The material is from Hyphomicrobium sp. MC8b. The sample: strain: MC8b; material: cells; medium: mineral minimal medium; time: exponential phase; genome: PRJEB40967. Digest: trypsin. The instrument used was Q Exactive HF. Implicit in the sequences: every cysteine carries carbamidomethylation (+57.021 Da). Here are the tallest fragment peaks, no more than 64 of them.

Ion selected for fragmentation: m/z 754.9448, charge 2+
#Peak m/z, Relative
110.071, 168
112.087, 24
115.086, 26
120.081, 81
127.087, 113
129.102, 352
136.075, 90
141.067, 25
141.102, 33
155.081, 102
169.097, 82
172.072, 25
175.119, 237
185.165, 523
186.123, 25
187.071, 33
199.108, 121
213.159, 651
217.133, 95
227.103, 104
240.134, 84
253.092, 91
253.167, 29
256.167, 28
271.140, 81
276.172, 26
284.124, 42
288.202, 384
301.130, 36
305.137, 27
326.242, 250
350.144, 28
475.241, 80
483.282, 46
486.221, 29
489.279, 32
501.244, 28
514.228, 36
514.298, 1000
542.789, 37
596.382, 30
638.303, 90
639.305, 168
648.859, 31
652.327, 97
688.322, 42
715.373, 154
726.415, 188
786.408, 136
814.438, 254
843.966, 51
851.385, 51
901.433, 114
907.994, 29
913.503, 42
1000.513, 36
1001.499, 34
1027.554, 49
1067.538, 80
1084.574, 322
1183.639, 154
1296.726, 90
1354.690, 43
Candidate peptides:
1. VILVGNVGKDPEIR 0.99
Formula: C67H117N19O20
Bond coverage: 9 of 13
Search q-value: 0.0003
Marked peaks:
  112.087 Imm-R-17
  172.072 int GN
  175.119 y1
  185.165 a2
  186.123 int GK
  199.108 int PE-28
  213.159 b2
  227.103 int PE
  271.140 int VGN
  288.202 y2
  326.242 b3
  514.298 y4
  542.789 y10^2+
  596.382 b6
  648.859 y12^2+
  814.438 y7
  913.503 y8
  1027.554 y9
  1067.538 y10-17
  1084.574 y10
  1183.639 y11
  1296.726 y12